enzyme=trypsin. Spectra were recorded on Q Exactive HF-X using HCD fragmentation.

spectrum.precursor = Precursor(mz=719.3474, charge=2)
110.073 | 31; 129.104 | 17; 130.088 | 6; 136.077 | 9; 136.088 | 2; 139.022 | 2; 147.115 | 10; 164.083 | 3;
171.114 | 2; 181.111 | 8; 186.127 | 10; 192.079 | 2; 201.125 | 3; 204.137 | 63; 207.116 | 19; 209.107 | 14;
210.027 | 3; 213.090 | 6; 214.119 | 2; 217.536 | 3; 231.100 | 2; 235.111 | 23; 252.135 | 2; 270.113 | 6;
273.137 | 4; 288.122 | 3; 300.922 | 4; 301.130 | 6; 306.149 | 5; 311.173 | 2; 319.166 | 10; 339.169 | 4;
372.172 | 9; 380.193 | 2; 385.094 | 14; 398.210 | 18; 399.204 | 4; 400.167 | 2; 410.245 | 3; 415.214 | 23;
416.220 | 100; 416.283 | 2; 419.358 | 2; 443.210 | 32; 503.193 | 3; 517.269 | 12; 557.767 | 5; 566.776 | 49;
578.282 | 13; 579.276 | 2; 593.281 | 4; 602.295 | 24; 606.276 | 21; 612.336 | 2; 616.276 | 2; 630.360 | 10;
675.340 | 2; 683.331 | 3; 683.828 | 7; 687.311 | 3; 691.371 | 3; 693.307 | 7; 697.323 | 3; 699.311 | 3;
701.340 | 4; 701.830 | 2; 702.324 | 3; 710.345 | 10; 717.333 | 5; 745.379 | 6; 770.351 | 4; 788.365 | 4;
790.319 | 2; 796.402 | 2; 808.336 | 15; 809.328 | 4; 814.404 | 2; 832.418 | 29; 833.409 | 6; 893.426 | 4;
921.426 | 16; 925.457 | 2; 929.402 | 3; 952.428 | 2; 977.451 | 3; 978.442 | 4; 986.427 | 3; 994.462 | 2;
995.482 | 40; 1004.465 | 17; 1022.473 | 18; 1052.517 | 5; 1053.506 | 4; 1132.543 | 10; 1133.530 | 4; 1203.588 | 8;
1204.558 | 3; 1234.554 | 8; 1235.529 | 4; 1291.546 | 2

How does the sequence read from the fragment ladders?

Precursor at m/z 719.3474 and 2+, hence neutral mass 1436.680 Da.

The y-ion series, read from the C-terminus, with a start of 19.018 (water plus a proton):
y1 147.115: +128.097 = K
y2 204.137: +57.022 = G
y3 319.166: +115.029 = D
y4 416.220: +97.054 = P
y5 517.269: +101.049 = T
y6 630.360: +113.091 = L/I
y7 745.379: +115.019 = D
y8 832.418: +87.039 = S
y9 995.482: +163.064 = Y
y10 1132.543: +137.061 = H
y11 1203.588: +71.045 = A
Final y -> MH+: 234.10 = a mass that would fit A + Y, or F + S, or H + P

The b ladder begins at 1.007 (a proton) and is read from the N-terminus:
b2 235.111: +234.104 = a mass that would fit A + Y, or F + S, or H + P
b3 306.149: +71.038 = A
b4 443.210: +137.061 = H
b5 606.276: +163.066 = Y
b6 693.307: +87.031 = S
b7 808.336: +115.029 = D
b8 921.426: +113.090 = L/I
b9 1022.473: +101.047 = T
b11 1234.554: +212.081 = a mass that would fit D + P
Step from the final b ion to the whole peptide (MH+ - H2O): 185.12 = a mass that would fit G + K

What the steps support is [234.104]AHYSDLTPDGK; they leave the rest open. Each L may be isoleucine.

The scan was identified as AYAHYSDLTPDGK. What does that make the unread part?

AY accounts for the 234.104 gap (calc. 234.100).
Calculated mass 1436.657 Da; observed 1436.680 Da.

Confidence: 0.99
Matched peaks:
ion	m/z
y4	416.220
y2	204.137
y10++	566.776
y9	995.482
b4	443.210
Imm-H	110.073
y8	832.418
y11++	602.295
a4	415.214
b2	235.111
b5	606.276
a2	207.116
y4-H2O	398.210
b9	1022.473
b9-H2O	1004.465
y1-H2O	129.104
b8	921.426
b7	808.336
AH internal	209.107
a5	578.282
y5	517.269
y3	319.166
y6	630.360
y2-H2O	186.127
y10	1132.543
parent-H2O++	710.345
y1	147.115
Imm-Y	136.077
YAH internal	372.172
b11	1234.554
AH-CO internal	181.111
y11	1203.588
y12++	683.828
b6	693.307
PDG internal	270.113
y7	745.379
PD internal	213.090
y1-NH3	130.088
y10-H2O++	557.767
b3	306.149
a8	893.426
HYSD internal	503.193
y8-H2O	814.404
b7-H2O	790.319